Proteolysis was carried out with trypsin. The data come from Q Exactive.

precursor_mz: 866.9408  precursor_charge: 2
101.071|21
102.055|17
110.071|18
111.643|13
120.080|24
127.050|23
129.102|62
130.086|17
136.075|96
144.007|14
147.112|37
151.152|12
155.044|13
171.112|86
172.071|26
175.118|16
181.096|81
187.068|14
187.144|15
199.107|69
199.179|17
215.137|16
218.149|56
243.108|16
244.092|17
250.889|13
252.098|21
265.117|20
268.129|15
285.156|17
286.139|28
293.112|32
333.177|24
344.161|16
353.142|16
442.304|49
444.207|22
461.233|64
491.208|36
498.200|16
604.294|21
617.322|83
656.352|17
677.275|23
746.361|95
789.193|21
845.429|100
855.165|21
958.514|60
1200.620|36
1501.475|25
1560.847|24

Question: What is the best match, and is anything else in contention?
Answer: GNPTYELLVEGVQDAK
How sure: 99%

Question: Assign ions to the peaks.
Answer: y1+ 147.112; y2+ 218.149; y3+ 333.177; y4+ 461.233; y6+ 617.322; y7+ 746.361; y8+ 845.429; y9+ 958.514; b2+ 172.071; y1-H2O+ 129.102; y1-NH3+ 130.086; y4-NH3+ 444.207; b2-NH3+ 155.044; b3-NH3+ 252.098; b4-NH3+ 353.142; internal PT-CO 171.112; internal PT-H2O 181.096; internal PT 199.107; internal QD 244.092; internal TY 265.117; internal VEG-H2O 268.129; internal GVQ 285.156; internal VEG 286.139; internal YE 293.112; internal PTYE 491.208; internal PTYEL 604.294; imm Q 101.071; imm E 102.055; imm Y 136.075

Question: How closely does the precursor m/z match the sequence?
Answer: Theory gives m/z 866.9412; the error is then -0.5 ppm.